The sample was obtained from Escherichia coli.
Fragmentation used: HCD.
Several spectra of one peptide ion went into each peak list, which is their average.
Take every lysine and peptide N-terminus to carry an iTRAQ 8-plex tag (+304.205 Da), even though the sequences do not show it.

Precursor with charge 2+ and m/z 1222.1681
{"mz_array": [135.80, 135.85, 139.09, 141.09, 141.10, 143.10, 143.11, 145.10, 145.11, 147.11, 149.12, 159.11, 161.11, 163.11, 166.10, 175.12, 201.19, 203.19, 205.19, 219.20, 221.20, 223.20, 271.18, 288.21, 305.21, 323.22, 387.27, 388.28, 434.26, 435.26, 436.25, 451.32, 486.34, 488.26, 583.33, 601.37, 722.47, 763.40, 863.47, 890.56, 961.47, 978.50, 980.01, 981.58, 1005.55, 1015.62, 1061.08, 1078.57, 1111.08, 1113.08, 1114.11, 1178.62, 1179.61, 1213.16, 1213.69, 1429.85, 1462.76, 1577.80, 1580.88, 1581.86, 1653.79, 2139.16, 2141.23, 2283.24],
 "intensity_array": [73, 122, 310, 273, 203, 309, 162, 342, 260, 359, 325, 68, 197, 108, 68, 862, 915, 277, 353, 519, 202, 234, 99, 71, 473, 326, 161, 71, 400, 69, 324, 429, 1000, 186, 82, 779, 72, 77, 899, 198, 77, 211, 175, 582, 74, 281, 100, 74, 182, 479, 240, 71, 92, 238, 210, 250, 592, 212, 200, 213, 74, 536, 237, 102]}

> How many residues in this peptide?
Number of residues: 16.

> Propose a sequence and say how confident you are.
#1 EKDGNITVDFDDVVIR (99%)

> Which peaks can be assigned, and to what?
{"175.12": "y1", "271.18": "y2-NH3", "288.21": "y2", "305.21": "tag ion", "387.27": "y3", "388.28": "y3 M+1", "434.26": "b1", "435.26": "b1 M+1", "486.34": "y4", "601.37": "y5", "863.47": "y7", "961.47": "y8-NH3", "978.50": "y8", "981.58": "b3", "1005.55": "y15²⁺", "1178.62": "y10", "1179.61": "y10 M+1", "1213.16": "prec-H2O²⁺", "1462.76": "y13", "1577.80": "y14", "1580.88": "b9", "1581.86": "b9 M+1"}